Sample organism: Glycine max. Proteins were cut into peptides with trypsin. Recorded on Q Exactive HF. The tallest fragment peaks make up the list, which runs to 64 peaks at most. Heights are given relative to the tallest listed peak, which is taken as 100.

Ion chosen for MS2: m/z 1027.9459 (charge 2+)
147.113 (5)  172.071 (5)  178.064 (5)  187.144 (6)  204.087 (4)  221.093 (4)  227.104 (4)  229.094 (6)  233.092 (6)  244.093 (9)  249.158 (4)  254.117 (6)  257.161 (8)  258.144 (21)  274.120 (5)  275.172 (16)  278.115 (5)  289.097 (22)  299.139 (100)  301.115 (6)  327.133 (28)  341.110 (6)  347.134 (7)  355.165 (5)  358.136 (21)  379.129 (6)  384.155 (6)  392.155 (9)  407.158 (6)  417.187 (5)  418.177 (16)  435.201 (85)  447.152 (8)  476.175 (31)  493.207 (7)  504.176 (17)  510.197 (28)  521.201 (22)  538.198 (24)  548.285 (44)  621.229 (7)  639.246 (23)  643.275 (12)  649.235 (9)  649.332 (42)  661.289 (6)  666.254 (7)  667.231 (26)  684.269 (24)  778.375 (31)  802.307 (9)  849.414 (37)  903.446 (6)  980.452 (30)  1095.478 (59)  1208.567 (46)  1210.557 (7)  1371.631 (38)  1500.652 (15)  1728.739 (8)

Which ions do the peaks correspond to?
| m/z | ion |
|---|---|
| 147.113 | y_1 |
| 275.172 | y_2 |
| 435.201 | y_3 |
| 548.285 | y_4 |
| 649.332 | y_5 |
| 778.375 | y_6 |
| 849.414 | y_7 |
| 980.452 | y_8 |
| 1095.478 | y_9 |
| 1208.567 | y_10 |
| 1371.631 | y_11 |
| 1728.739 | y_15 |
| 327.133 | b_2 |
| 384.155 | b_3 |
| 684.269 | b_6 |
| 257.161 | y_2-H2O |
| 258.144 | y_2-NH3 |
| 417.187 | y_3-H2O |
| 418.177 | y_3-NH3 |
| 538.198 | b_5-NH3 |
| 666.254 | b_6-H2O |
| 667.231 | b_6-NH3 |
| 299.139 | a_2 |
| 172.071 | int(GN) |
| 221.093 | int(YG) |
| 229.094 | int(GGN) |
| 244.093 | int(NE) |
| 274.120 | int(LC[Carbamidomethyl]) |
| 278.115 | int(YGG) |
| 289.097 | int(C[Carbamidomethyl]Q) |
| 301.115 | int(GNE) |
| 358.136 | int(GGNE) |
| 392.155 | int(YGGN) |
| 407.158 | int(NEY) |
| 447.152 | int(DMAE) |

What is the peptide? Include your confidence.
YYGGNEYIDMAETLC[Carbamidomethyl]QK
ID confidence: firm

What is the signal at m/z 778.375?
The m/z 778.375 peak is y_6, meaning the last 6 residues (ETLCQK), charge 1+.

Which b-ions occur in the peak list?
b2, b3 and b6.